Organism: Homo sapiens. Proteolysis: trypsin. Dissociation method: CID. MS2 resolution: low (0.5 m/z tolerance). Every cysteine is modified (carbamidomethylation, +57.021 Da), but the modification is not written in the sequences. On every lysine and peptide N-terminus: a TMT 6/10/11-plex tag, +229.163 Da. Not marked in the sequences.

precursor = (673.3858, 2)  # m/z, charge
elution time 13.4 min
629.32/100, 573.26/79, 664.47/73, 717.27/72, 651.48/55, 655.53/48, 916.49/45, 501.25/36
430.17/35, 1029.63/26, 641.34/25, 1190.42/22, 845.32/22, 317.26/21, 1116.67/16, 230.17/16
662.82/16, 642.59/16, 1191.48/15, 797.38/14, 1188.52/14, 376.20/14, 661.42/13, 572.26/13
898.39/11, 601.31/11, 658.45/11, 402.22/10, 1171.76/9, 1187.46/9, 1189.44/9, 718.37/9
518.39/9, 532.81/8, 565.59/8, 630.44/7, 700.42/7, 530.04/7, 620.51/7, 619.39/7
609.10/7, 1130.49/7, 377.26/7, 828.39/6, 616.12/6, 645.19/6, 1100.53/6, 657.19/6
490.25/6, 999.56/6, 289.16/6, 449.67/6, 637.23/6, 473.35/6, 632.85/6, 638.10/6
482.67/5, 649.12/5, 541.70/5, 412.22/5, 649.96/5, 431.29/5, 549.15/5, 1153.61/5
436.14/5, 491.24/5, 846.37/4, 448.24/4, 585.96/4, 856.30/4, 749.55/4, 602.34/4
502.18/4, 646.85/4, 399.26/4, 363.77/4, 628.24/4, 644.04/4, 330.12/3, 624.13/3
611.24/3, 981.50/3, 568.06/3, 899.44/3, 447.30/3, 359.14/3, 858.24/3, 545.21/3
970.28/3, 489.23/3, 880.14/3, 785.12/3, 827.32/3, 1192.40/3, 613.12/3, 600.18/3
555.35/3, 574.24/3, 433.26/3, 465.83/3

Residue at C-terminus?
Arginine, symbol R.

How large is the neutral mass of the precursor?
Evaluating 2 × (m/z − 1.00728) gives 1344.757 Da.

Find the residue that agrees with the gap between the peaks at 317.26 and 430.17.
That is a gap of 112.91, so it matches leucine or isoleucine (L/I) (residue mass 113.08).

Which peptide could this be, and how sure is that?
SLAQPATTTAR
Confidence: near certain

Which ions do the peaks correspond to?
b(4)+: 629.32
precursor-H2O++: 664.47
y(7)+: 717.27
y(9)+: 916.49
b(3)+: 501.25
b(2)+: 430.17
y(10)+: 1029.63
y(8)+: 845.32
b(1)+: 317.26
b(6)+: 797.38
b(7)+ or y(9)-H2O+: 898.39
a(4)+: 601.31
a(2)+: 402.22
y(7)+ isotope: 718.37
b(4)+ isotope: 630.44
y(8)-NH3+: 828.39
b(9)+: 1100.53
b(8)+: 999.56
a(1)+: 289.16
a(3)+: 473.35
b(2)-H2O+: 412.22
b(2)+ isotope: 431.29
y(5)+: 549.15
b(10)-H2O+: 1153.61
y(8)+ isotope: 846.37
y(4)+: 448.24
b(3)+ isotope: 502.18
y(3)-NH3+: 330.12
b(4)-H2O+: 611.24
b(8)-H2O+: 981.50
y(8)-H2O+: 827.32

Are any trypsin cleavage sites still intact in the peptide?
Zero.